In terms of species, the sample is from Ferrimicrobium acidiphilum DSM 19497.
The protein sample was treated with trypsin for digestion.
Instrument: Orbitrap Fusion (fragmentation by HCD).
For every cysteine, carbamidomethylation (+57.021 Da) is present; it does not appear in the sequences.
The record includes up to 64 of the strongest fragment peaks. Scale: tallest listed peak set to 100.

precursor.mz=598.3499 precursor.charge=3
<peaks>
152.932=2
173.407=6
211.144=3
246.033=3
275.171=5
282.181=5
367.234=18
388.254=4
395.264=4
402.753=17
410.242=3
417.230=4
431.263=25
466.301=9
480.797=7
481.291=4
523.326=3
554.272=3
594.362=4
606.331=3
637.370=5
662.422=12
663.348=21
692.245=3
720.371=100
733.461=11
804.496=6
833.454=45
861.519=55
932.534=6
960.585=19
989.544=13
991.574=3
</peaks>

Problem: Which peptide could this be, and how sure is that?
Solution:
  PIIAAPVAAGVLGGSMLGAK: confident

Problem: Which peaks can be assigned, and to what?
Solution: 275.171 y3, 388.254 y4, 606.331 y6, 663.348 y7, 720.371 y8, 833.454 y9, 417.230 y9^2, 989.544 y11, 211.144 b2, 395.264 b4, 466.301 b5, 662.422 b7, 733.461 b8, 804.496 b9, 861.519 b10, 960.585 b11

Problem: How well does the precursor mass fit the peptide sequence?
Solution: The calculated value is m/z 598.3500, and the resulting error is -0.1 ppm.